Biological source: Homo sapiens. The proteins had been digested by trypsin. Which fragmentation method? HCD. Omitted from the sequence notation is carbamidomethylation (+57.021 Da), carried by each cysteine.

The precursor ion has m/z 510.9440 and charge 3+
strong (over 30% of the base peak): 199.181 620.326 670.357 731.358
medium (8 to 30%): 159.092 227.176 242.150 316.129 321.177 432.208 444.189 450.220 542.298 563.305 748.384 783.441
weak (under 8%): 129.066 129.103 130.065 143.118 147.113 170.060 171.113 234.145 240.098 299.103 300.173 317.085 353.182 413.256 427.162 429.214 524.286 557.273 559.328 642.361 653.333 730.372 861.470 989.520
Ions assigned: 620.326 y(6), 199.181 a(2), 731.358 y(7)-17, 670.357 b(5), 321.177 y(3), 450.220 y(4), 159.092 imm(W), 748.384 y(7), 316.129 WE internal, 444.189 WEQ internal, 227.176 b(2), 542.298 b(4), 432.208 y(4)-18, 563.305 y(5), 242.150 QL internal, 783.441 b(6), 413.256 b(3), 234.145 y(2), 730.372 y(7)-18, 861.470 y(8), 129.103 y(1)-18, 557.273 LWEQ internal, 143.118 GL-28 internal, 147.113 y(1), 653.333 b(5)-17, 300.173 LW internal, 989.520 y(9), 524.286 b(4)-18, 171.113 GL internal, 642.361 a(5), 429.214 LWE internal
Plausible peptides:
  LLWEQLQGLESSK (99%)
Formula: C69H111N17O22 | Calculated mass: 1529.8090 Da | Error: +0.8 ppm | Bond coverage: 11 of 12 | From protein: GRIP1-associated protein 1 (GRIPAP1, Q4V328) | Stretches of unproven order: none